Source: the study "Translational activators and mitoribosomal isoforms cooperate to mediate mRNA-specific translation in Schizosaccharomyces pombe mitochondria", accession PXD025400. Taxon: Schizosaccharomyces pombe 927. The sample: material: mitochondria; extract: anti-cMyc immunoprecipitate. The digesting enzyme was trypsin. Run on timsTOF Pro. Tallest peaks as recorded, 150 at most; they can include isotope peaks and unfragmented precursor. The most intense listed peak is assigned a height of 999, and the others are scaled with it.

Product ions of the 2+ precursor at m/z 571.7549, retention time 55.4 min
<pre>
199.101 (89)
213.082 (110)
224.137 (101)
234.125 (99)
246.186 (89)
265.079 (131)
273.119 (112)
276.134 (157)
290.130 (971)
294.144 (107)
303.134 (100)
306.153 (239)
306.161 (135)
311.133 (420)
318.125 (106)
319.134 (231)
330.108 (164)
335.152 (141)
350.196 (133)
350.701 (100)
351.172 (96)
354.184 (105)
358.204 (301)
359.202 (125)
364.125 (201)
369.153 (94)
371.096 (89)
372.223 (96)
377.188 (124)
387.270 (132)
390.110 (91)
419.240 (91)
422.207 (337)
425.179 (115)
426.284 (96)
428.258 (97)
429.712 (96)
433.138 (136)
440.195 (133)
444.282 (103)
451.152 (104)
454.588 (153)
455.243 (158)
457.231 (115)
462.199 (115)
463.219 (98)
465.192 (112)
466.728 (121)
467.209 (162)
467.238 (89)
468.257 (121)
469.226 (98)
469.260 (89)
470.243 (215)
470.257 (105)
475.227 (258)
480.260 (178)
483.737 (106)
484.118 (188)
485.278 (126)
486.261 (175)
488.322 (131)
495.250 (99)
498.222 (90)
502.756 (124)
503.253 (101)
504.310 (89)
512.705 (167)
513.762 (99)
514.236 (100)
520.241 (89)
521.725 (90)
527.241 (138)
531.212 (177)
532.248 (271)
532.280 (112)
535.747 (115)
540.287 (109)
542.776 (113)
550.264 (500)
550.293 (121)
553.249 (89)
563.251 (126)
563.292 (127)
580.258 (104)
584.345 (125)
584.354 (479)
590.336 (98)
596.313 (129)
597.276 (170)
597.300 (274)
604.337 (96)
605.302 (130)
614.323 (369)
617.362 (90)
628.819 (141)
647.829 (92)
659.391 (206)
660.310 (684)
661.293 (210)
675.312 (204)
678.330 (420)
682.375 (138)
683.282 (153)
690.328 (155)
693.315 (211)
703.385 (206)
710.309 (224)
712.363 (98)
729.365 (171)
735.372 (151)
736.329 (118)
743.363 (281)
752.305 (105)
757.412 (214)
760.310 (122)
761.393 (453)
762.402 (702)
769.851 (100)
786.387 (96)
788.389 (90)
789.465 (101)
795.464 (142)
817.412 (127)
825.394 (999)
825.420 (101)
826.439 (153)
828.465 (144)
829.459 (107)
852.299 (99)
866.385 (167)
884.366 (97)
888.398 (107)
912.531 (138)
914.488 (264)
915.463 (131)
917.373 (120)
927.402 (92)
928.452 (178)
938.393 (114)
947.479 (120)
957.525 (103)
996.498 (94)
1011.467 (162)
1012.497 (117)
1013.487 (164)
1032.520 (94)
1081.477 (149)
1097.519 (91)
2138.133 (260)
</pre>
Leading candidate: MWFQQAM[Oxidation]GK
P(correct): 99%
Mass error: -8.4 ppm; Bond coverage: 6 of 8; Organism: Schizosaccharomyces pombe
Peak identities: 290.130 (a2); 318.125 (b2); 351.172 (y3); 422.207 (y4); 465.192 (b3); 550.264 (y5); 563.251 (p-17^2+); 614.323 (y6-64); 661.293 (y6-17); 678.330 (y6); 761.393 (y7-64); 825.394 (y7); 1011.467 (y8)